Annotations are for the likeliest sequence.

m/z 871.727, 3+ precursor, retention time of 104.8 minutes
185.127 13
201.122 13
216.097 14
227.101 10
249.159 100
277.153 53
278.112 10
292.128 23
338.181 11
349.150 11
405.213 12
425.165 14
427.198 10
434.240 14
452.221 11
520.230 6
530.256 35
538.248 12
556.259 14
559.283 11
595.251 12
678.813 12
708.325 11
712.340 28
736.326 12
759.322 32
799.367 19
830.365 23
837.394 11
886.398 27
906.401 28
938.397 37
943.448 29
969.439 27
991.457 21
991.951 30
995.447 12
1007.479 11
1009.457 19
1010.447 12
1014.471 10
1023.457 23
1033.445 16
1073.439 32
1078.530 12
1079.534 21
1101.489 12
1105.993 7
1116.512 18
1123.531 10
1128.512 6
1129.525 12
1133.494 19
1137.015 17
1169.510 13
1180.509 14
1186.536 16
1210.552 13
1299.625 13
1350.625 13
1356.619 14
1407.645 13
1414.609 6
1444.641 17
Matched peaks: 338.181 y2 +YR, 452.221 y3 +N, 712.340 y5 +PY, 799.367 y6 +S, 886.398 y7 +S, 1033.445 y8 +M[Oxidation], 1180.509 y9 +F, 1414.609 y11 +PH, 736.326 y12^2+ +G, 830.365 y14^2+ +ST, 938.397 y16^2+ +SE, 1023.457 y18^2+ +GL, 1133.494 y20^2+ +GY, 277.153 b2 +LY, 405.213 b4 +AG, 969.439 y8-64, 1116.512 y9-64, 1350.625 y11-64, 1407.645 y12-64, 906.401 y16-64^2+, 991.457 y18-64^2+, 1101.489 y20-64^2+, 708.325 b14-18^2+, 249.159 a2, 278.112 internal GYG, 292.128 internal YAG, 349.150 internal AGYG, 991.951 y18-64^2+ isotope
Plausible peptides:
#1 LYAGYGLSESTGPHFM[Oxidation]SSPYNYR, confident, 99%
Modifications: oxidation on M16 | Elemental formula: C118H165N29O37S | Bond coverage: 15 of 22 | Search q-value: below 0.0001

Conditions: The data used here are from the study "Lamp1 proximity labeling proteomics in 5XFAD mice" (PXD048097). The specimen is from Mus musculus. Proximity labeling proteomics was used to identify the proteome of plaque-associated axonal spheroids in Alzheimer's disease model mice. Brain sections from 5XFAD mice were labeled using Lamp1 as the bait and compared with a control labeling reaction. The sample: treatment: proximity labeling with Lamp1 bait. The protease used was trypsin. The instrument was Q Exactive, and the fragmentation method was HCD.